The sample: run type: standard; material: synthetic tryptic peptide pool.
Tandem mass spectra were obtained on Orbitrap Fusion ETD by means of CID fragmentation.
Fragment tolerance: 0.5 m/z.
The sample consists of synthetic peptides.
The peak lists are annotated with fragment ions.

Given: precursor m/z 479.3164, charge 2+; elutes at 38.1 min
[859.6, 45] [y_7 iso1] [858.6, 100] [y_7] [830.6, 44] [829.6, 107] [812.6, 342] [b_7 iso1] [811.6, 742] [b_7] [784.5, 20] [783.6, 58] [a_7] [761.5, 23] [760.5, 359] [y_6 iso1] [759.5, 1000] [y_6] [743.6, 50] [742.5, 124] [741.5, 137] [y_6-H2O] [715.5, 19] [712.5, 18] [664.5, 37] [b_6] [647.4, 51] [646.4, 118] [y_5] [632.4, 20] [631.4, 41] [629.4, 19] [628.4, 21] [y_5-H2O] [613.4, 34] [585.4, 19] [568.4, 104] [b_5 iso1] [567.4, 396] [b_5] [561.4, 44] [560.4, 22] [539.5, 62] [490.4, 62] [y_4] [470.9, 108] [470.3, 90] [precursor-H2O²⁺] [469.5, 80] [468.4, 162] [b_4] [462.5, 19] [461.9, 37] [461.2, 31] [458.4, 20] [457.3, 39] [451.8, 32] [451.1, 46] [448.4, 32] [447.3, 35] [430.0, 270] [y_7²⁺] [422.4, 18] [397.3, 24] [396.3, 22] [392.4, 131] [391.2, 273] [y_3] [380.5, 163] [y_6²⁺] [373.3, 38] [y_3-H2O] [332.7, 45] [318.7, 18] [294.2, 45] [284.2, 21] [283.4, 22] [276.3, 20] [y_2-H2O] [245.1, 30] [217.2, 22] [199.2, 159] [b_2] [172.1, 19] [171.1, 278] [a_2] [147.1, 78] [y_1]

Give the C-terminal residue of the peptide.
The residue is lysine (K).

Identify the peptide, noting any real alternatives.
VVLRVPFK
Match confidence: near certain, 99%

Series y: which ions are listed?
y1, y3, y4, y5, y6 and y7.

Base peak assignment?
Ion: y_6. m/z: 759.5. Corresponds to the last 6 residues (LRVPFK), charge 1+.

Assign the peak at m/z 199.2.
Ion b_2 is the peak at m/z 199.2: the first 2 residues (VV), charge 1+.